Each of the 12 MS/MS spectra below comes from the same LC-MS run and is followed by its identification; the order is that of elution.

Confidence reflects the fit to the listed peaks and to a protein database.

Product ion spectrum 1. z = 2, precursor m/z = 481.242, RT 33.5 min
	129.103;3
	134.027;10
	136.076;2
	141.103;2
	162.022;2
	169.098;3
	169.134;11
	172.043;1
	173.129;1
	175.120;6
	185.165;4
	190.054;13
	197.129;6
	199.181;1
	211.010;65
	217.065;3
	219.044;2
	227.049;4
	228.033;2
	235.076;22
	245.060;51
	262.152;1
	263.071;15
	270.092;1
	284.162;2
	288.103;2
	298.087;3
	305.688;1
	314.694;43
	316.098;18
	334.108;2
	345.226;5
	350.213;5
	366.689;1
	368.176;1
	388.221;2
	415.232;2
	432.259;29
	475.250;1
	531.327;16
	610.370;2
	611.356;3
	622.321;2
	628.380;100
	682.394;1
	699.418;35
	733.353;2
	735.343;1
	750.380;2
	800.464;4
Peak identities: 175.120 y1; 345.226 y3; 432.259 y4; 531.327 y5; 628.380 y6; 314.694 y6++; 699.418 y7; 350.213 y7++; 800.464 y8; 263.071 b2; 334.108 b3; 415.232 y4-NH3; 610.370 y6-H2O; 611.356 y6-NH3; 305.688 y6-H2O++; 682.394 y7-NH3; 245.060 b2-H2O; 316.098 b3-H2O; 134.027 a1; 235.076 a2; 141.103 int AP-CO; 169.098 int AP; 169.134 int PV-CO; 197.129 int PV; 284.162 int PVS
Suggested sequence: C[+58.0055]TAPVSGLR - fairly high, 90%

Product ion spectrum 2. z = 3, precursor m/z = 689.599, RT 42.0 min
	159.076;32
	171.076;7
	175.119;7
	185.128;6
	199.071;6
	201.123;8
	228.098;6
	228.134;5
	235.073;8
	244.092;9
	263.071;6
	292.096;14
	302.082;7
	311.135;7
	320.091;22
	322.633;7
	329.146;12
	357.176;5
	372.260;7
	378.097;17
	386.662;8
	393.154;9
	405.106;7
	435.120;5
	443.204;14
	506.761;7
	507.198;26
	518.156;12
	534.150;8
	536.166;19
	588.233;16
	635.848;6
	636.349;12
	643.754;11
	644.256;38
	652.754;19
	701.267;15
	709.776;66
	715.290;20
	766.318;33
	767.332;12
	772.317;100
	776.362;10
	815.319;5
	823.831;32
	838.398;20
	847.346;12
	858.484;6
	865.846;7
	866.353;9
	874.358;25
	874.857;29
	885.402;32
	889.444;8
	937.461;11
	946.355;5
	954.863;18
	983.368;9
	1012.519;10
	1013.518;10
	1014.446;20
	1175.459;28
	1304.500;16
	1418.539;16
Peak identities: 175.119 y1; 393.154 y3; 507.198 y4; 644.256 y5; 322.633 y5++; 715.290 y6; 772.317 y7; 386.662 y7++; 885.402 y8; 443.204 y8++; 1014.446 y9; 1175.459 y10; 588.233 y10++; 1304.500 y11; 652.754 y11++; 1418.539 y12; 709.776 y12++; 766.318 y13++; 823.831 y14++; 874.358 y15++; 954.863 y16++; 983.368 y17++; 159.076 b2; 320.091 b3; 536.166 b5; 643.754 y11-H2O++; 701.267 y12-NH3++; 815.319 y14-NH3++; 865.846 y15-NH3++; 946.355 y16-NH3++; 302.082 b3-H2O; 518.156 b5-H2O; 292.096 a3; 228.134 int IN; 235.073 int C[+58.0055]T-CO; 244.092 int NE; 263.071 int C[+58.0055]T; 357.176 int INE; 378.097 int C[+58.0055]TD; 405.106 int NEC[+58.0055]; 435.120 int GC[+58.0055]TD; 534.150 int NEC[+58.0055]E; 866.353 y15-NH3++ isotope; 874.857 y15++ isotope
Suggested sequence: TGC[+58.0055]TDINEC[+58.0055]EIGAHNC[+58.0055]GR - fairly high, 90%

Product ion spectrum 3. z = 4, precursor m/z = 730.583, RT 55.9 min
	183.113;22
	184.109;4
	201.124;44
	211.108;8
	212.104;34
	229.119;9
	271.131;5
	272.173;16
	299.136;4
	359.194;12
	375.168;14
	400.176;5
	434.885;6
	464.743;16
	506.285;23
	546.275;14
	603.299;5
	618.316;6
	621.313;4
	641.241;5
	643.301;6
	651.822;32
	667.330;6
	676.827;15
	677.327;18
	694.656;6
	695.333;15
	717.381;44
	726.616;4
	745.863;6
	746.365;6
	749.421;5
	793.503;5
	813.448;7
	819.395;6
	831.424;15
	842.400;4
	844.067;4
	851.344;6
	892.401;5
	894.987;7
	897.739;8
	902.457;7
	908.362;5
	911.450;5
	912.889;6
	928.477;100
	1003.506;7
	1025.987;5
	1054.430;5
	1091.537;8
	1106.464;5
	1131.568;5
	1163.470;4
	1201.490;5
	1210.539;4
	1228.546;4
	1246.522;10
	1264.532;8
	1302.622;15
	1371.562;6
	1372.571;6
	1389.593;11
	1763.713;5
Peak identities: 272.173 y2; 506.285 y4; 717.381 y6; 359.194 y6++; 831.424 y7; 928.477 y8; 464.743 y8++; 1091.537 y9; 546.275 y9++; 603.299 y10++; 1302.622 y11; 651.822 y11++; 434.885 y11+++; 695.333 y12++; 745.863 y13++; 819.395 y14++; 1025.987 y19++; 844.067 y24+++; 897.739 y25+++; 229.119 b2; 911.450 y8-NH3; 643.301 y11-NH3++; 211.108 b2-H2O; 851.344 b8-H2O; 908.362 b9-H2O; 1106.464 b11-H2O; 1163.470 b12-H2O; 1264.532 b13-H2O; 201.124 a2; 184.109 int PN-CO; 212.104 int PN; 299.136 int SPN; 375.168 int PNY; 746.365 y13++ isotope
Suggested sequence: EVC[+58.0055]GGDLHGPTGTFTSPNYPNPNPHPR - fairly high, 90%

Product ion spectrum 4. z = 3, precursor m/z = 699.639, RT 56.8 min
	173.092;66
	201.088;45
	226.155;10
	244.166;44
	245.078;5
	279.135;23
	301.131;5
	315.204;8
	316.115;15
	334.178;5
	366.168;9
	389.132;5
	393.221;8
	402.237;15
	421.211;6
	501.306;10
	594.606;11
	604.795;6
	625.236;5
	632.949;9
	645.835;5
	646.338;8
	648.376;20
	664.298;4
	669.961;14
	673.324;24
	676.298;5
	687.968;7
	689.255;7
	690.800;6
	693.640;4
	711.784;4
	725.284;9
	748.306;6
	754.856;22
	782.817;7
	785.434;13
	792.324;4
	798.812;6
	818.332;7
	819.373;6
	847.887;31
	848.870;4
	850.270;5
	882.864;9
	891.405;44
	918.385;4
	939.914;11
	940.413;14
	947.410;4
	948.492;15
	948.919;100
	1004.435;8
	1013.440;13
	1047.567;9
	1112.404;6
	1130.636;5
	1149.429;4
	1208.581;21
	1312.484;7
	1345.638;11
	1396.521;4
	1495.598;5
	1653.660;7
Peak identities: 244.166 y2; 315.204 y3; 402.237 y4; 501.306 y5; 648.376 y6; 785.434 y7; 393.221 y7++; 948.492 y8; 1047.567 y9; 1208.581 y10; 604.795 y10++; 1345.638 y11; 673.324 y11++; 754.856 y12++; 819.373 y13++; 847.887 y14++; 891.405 y15++; 594.606 y15+++; 948.919 y16++; 632.949 y16+++; 1013.440 y17++; 201.088 b2; 316.115 b3; 1149.429 b10; 1312.484 b11; 798.812 b13++; 226.155 y2-H2O; 939.914 y16-H2O++; 940.413 y16-NH3++; 1004.435 y17-H2O++; 173.092 a2; 693.640 precursor-H2O+++; 245.078 int ED; 301.131 int YH; 334.178 int FVS; 389.132 int EDSG
Suggested sequence: AEDSGEYHC[+58.0055]VYHFVSAPK - fairly high, 90%

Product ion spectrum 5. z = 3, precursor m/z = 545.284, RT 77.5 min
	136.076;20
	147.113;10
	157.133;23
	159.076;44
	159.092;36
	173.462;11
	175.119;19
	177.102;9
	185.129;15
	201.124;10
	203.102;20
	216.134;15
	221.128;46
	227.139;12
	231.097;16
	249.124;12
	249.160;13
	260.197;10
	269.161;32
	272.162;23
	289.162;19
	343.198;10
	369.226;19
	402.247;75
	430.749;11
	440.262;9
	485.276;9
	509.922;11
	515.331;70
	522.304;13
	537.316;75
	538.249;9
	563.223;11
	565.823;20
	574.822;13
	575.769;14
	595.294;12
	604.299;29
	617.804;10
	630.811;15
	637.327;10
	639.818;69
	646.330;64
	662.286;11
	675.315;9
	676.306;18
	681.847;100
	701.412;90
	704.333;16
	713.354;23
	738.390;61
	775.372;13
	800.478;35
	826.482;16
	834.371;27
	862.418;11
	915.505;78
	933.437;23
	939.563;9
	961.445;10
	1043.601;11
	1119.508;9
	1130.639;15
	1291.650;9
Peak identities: 175.119 y1; 289.162 y2; 402.247 y3; 515.331 y4; 701.412 y5; 800.478 y6; 915.505 y7; 1043.601 y8; 522.304 y8++; 1130.639 y9; 565.823 y9++; 1291.650 y10; 646.330 y10++; 681.847 y11++; 738.390 y12++; 159.076 b2; 272.162 b3; 343.198 b4; 834.371 b8; 933.437 b9; 1119.508 b10; 637.327 y10-H2O++; 157.133 int AL-CO; 185.129 int AL; 216.134 int SK; 159.092 imm W
Suggested sequence: SALAC[+58.0055]SKDVWILNR - fairly high, 90%

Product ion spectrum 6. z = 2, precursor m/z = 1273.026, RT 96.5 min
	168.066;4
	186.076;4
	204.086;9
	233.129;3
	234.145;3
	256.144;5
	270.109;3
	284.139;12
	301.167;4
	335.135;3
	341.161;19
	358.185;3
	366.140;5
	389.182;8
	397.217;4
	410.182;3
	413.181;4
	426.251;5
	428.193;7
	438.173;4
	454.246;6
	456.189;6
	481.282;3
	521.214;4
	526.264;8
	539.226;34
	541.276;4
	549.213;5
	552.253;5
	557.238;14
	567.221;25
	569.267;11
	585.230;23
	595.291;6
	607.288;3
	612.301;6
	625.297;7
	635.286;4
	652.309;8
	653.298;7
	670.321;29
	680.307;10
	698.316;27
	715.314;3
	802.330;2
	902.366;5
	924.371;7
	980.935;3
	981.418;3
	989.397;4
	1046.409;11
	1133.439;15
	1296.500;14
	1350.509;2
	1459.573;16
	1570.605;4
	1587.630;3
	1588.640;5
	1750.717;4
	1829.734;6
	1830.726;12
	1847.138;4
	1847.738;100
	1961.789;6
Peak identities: 234.145 y2; 397.217 y3; 612.301 y5; 902.366 y7; 989.397 y8; 1046.409 y9; 1133.439 y10; 567.221 y10++; 1296.500 y11; 1459.573 y12; 1587.630 y13; 1750.717 y14; 1847.738 y15; 924.371 y15++; 980.935 y16++; 585.230 b5; 698.316 b6; 1570.605 y13-NH3; 1829.734 y15-H2O; 1830.726 y15-NH3; 680.307 b6-H2O; 557.238 a5; 670.321 a6; 256.144 int PW-CO; 270.109 int DGP; 284.139 int PW; 341.161 int GPW; 389.182 int PYQ; 454.246 int GPWI; 456.189 int DGPW; 552.253 int PYQY; 715.314 int PYQYY
Suggested sequence: EDGPWIPYQYYSGSC[+58.0055]ENTYSK - fairly high, 90%

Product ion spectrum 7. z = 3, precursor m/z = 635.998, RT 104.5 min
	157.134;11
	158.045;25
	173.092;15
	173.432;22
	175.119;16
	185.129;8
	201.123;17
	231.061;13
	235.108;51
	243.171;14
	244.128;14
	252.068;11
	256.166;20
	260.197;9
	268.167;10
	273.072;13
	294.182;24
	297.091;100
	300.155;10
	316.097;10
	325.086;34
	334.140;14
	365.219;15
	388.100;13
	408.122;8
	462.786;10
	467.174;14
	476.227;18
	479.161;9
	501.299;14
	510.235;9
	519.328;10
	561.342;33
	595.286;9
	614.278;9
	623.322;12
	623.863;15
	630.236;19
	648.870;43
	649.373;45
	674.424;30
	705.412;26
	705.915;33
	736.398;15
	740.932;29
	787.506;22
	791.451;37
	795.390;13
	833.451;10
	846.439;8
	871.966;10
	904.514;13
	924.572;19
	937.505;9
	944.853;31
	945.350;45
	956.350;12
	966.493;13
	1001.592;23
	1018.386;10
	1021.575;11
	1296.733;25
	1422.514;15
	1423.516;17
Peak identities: 294.182 y2; 365.219 y3; 561.342 y5; 674.424 y6; 787.506 y7; 924.572 y8; 462.786 y8++; 519.328 y9++; 1296.733 y12; 648.870 y12++; 705.412 y13++; 740.932 y14++; 791.451 y15++; 871.966 y16++; 325.086 b2; 408.122 b3-H2O; 479.161 b4-H2O; 297.091 a2; 268.167 int PVA; 649.373 y12++ isotope; 705.915 y13++ isotope
Suggested sequence: YC[+58.0055]TAISGDLHILPVAFK - fairly high, 90%

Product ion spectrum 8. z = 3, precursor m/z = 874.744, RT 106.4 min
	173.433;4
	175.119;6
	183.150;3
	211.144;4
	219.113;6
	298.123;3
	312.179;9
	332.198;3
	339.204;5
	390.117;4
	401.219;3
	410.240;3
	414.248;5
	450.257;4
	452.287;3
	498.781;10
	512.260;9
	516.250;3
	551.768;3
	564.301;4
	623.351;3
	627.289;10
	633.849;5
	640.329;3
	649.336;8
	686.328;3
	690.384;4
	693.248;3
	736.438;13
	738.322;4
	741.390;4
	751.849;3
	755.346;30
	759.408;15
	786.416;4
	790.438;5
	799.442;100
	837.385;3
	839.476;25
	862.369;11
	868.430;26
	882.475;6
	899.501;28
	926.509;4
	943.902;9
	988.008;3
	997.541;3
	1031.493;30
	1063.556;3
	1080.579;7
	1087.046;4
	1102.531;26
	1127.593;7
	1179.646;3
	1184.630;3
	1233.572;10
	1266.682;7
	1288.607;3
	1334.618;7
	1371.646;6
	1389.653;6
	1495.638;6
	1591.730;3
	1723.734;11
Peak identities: 175.119 y1; 312.179 y2; 512.260 y4; 627.289 y5; 755.346 y6; 868.430 y7; 1031.493 y8; 516.250 y8++; 1102.531 y9; 551.768 y9++; 1233.572 y10; 1334.618 y11; 1495.638 y12; 1723.734 y14; 862.369 y14++; 943.902 y15++; 211.144 b2; 452.287 b4; 736.438 b7; 899.501 b8; 1127.593 b10; 1288.607 b11; 1389.653 b12; 1591.730 b14; 738.322 y6-NH3; 882.475 b8-NH3; 1371.646 b12-H2O; 183.150 a2; 339.204 int PLQ; 390.117 int PMC[+58.0055]; 410.240 int PLQA; 623.351 int PLQANV; 693.248 int PMC[+58.0055]TMA
Suggested sequence: LPLQANVYPMC[+58.0055]TMAYIQDAEHR - fairly high, 90%

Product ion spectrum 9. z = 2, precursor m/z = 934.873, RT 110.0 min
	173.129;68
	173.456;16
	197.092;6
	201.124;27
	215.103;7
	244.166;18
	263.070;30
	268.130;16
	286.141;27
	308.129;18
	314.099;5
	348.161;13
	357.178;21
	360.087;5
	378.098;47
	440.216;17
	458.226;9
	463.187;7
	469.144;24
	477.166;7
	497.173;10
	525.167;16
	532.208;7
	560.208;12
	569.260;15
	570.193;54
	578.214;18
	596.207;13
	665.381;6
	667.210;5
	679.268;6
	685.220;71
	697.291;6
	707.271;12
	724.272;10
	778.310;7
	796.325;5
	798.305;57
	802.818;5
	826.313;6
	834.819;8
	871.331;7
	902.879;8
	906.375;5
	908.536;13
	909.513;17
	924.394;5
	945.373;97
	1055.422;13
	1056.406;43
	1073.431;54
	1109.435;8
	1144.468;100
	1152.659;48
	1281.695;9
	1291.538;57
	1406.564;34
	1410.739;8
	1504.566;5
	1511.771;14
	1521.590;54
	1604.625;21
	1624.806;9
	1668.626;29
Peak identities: 308.129 y2; 469.144 y3; 570.193 y4; 685.220 y5; 798.305 y6; 945.373 y7; 1073.431 y8; 1144.468 y9; 1291.538 y10; 1406.564 y11; 1521.590 y12; 1668.626 y13; 834.819 y13++; 201.124 b2; 348.161 b3; 463.187 b4; 578.214 b5; 796.325 b7; 667.210 y5-H2O; 1055.422 y8-H2O; 1056.406 y8-NH3; 1504.566 y12-NH3; 1604.625 y13-CH4SO; 802.818 y13-CH4SO++; 560.208 b5-H2O; 707.271 b6-H2O; 778.310 b7-H2O; 906.375 b8-H2O; 173.129 a2; 902.879 precursor-CH4SO++; 263.070 int M[+15.9949]D; 378.098 int M[+15.9949]DD; 477.166 int VM[+15.9949]DD; 525.167 int M[+15.9949]DDF
Suggested sequence: TVM[+15.9949]DDFAQFLDTC[+58.0055]C[+58.0055]K - fairly high, 90%

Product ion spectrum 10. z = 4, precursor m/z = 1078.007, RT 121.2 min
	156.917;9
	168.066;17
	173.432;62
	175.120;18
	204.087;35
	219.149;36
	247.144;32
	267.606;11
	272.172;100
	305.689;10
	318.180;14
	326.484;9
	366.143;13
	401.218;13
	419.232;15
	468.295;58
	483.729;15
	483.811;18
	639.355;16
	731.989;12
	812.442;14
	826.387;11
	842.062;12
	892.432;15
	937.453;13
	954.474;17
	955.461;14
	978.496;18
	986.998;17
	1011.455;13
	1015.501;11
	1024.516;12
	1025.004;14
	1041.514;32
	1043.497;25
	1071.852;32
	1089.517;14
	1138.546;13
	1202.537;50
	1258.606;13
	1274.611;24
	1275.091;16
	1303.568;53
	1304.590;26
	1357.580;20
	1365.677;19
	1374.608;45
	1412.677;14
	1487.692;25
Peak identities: 175.120 y1; 272.172 y2; 468.295 y4; 639.355 y6; 954.474 y9; 1041.514 y10; 1202.537 y11; 1303.568 y12; 1374.608 y13; 1487.692 y14; 247.144 b2; 318.180 b3; 419.232 b4; 1089.517 b10; 937.453 b18++; 986.998 b19++; 1357.580 y13-NH3; 401.218 b4-H2O; 978.496 b19-NH3++; 1043.497 b20-H2O++; 1274.611 b24-NH3++; 219.149 a2; 955.461 y9 isotope; 1275.091 b24-NH3++ isotope; 1304.590 y12 isotope
Suggested sequence: VFATPEDTEVSPNKGTLSVMDQFAQEIATC[+58.0055]SSNNGNPVPR - fairly high, 90%

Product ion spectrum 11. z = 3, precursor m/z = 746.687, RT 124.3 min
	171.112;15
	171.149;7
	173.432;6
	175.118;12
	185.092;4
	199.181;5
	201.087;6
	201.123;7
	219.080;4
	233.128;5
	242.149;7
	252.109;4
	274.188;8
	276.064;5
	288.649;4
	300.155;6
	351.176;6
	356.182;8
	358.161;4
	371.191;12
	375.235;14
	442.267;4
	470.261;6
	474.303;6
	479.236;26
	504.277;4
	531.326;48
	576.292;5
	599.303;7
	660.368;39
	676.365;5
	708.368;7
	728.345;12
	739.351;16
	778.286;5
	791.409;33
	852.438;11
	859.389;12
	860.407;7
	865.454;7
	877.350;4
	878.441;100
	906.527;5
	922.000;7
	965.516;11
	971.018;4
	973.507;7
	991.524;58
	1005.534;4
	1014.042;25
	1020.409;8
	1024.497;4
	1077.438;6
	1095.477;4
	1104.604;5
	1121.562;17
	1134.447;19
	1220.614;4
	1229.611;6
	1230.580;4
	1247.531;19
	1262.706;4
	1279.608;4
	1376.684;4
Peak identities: 175.118 y1; 274.188 y2; 375.235 y3; 474.303 y4; 531.326 y5; 660.368 y6; 791.409 y7; 878.441 y8; 991.524 y9; 1104.604 y10; 171.112 b2; 242.149 b3; 371.191 b4; 470.261 b5; 599.303 b6; 728.345 b7; 859.389 b8; 1020.409 b9; 1134.447 b10; 1247.531 b11; 973.507 y9-H2O; 442.267 a5; 201.087 int AE; 201.123 int LS; 219.080 int SM; 276.064 int C[+58.0055]N; 300.155 int VAE; 358.161 int EVE; 860.407 b8 isotope
Suggested sequence: AVAEVEEMC[+58.0055]NILSMEGVTVR - fairly high, 90%

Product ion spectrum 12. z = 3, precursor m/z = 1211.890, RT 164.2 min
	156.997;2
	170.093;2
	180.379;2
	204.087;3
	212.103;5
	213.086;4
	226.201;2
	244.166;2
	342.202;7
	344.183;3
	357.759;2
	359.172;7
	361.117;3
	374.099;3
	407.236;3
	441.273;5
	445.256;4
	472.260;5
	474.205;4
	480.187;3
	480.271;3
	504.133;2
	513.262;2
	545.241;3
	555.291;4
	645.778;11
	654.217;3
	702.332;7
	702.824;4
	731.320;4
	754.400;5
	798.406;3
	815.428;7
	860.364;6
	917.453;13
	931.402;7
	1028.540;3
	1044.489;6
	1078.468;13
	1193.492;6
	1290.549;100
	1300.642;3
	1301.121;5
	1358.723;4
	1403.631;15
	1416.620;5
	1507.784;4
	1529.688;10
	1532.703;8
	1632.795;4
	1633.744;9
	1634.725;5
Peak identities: 445.256 y4; 917.453 y8; 1078.468 y9; 1193.492 y10; 1290.549 y11; 645.778 y11++; 1403.631 y12; 702.332 y12++; 1532.703 y13; 1633.744 y14; 361.117 b3; 474.205 b4; 545.241 b5; 731.320 b6; 860.364 b7; 931.402 b8; 1044.489 b9; 1416.620 b12; 1529.688 b13; 212.103 int PN; 213.086 int PD; 344.183 int LTE; 359.172 int PNF; 374.099 int PDC[+58.0055]; 472.260 int LPNF; 702.824 y12++ isotope; 1634.725 y14 isotope
Suggested sequence: AQC[+58.0055]LAWEALEDQLPNFLTELPDC[+58.0055]PC[+58.0055]TLAQAR - fairly high, 90%

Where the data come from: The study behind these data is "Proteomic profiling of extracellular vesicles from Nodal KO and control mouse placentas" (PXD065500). The sample derives from Mus musculus. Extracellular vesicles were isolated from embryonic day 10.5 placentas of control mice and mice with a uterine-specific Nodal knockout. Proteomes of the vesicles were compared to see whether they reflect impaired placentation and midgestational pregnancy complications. Conditions of this sample: material: placental extracellular vesicles; time: embryonic day 10.5; extract: size exclusion chromatography EVs, gel band. Proteins were subjected to digestion with trypsin. Instrument used: Orbitrap Fusion.